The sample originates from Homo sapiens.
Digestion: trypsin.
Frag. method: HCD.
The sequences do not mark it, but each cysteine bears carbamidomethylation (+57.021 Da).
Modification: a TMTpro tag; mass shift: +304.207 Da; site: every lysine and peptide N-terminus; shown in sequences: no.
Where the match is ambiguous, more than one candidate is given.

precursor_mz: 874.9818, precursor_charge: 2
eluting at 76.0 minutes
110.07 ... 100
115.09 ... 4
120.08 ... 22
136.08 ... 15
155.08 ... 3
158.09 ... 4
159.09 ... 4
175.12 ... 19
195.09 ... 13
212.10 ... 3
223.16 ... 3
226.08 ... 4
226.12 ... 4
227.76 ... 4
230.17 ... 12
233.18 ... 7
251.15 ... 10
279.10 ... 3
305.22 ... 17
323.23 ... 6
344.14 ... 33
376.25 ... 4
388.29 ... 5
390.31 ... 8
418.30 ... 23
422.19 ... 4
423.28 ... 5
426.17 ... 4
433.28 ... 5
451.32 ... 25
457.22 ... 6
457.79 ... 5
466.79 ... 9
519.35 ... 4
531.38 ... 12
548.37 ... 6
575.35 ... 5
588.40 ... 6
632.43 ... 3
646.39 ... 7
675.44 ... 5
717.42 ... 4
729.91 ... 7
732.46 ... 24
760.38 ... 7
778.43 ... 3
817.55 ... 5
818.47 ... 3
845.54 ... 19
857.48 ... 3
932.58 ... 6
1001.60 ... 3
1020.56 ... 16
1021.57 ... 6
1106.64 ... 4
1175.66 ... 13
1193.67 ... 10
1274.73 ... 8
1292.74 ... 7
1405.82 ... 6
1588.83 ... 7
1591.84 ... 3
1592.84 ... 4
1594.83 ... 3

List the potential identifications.
ILGSGISSSSVLHGM (firm)

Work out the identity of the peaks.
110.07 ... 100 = imm(H)
115.09 ... 4 = ?
120.08 ... 22 = ?
136.08 ... 15 = ?
155.08 ... 3 = ?
158.09 ... 4 = ?
159.09 ... 4 = ?
175.12 ... 19 = ?
195.09 ... 13 = internal-HG
212.10 ... 3 = ?
223.16 ... 3 = internal-LH-CO
226.08 ... 4 = ?
226.12 ... 4 = ?
227.76 ... 4 = ?
230.17 ... 12 = ?
233.18 ... 7 = ?
251.15 ... 10 = internal-LH
279.10 ... 3 = ?
305.22 ... 17 = intact tag
323.23 ... 6 = ?
344.14 ... 33 = y3
376.25 ... 4 = ?
388.29 ... 5 = ?
390.31 ... 8 = a1
418.30 ... 23 = b1
422.19 ... 4 = ?
423.28 ... 5 = ?
426.17 ... 4 = ?
433.28 ... 5 = ?
451.32 ... 25 = ?
457.22 ... 6 = y4
457.79 ... 5 = ?
466.79 ... 9 = ?
519.35 ... 4 = ?
531.38 ... 12 = b2
548.37 ... 6 = ?
575.35 ... 5 = ?
588.40 ... 6 = b3
632.43 ... 3 = ?
646.39 ... 7 = ?
675.44 ... 5 = b4
717.42 ... 4 = ?
729.91 ... 7 = ?
732.46 ... 24 = b5
760.38 ... 7 = ?
778.43 ... 3 = ?
817.55 ... 5 = a6
818.47 ... 3 = ?
845.54 ... 19 = b6
857.48 ... 3 = ?
932.58 ... 6 = b7
1001.60 ... 3 = b8-H2O
1020.56 ... 16 = ?
1021.57 ... 6 = ?
1106.64 ... 4 = b9
1175.66 ... 13 = b10-H2O
1193.67 ... 10 = b10
1274.73 ... 8 = b11-H2O
1292.74 ... 7 = b11
1405.82 ... 6 = b12
1588.83 ... 7 = ?
1591.84 ... 3 = ?
1592.84 ... 4 = ?
1594.83 ... 3 = ?

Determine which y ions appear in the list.
y3 and y4.

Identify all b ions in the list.
b1, b2, b3, b4, b5, b6, b7, b9, b10, b11 and b12.